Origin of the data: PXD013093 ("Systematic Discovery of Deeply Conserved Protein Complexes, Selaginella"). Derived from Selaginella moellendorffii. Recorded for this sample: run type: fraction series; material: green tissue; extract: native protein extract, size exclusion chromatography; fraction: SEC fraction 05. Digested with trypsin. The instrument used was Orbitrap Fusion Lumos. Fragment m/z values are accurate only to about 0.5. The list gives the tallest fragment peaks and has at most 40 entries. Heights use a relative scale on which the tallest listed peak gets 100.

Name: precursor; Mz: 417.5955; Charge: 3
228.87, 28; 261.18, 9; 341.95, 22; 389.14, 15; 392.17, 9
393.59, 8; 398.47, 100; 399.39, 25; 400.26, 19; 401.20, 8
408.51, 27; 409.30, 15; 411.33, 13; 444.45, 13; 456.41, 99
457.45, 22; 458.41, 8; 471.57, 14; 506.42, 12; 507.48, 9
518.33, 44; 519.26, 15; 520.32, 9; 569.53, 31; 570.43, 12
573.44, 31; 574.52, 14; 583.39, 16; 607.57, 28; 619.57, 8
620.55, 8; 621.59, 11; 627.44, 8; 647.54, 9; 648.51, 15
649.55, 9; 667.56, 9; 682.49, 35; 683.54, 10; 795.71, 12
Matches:
* KPIDEVIPVLK (0.90)
Formula: C59H103N13O16; Error: +0.1 ppm; Cleavages seen: 3 of 10; Precursor neutral mass: 1249.765 Da
Labelled peaks:
398.47  b7^2+
456.41  y4
682.49  b6
569.53  y5
228.87  y4^2+
341.95  b6^2+
457.45  y4 M+1
583.39  b5
570.43  y5 M+1
795.71  b7
683.54  b6 M+1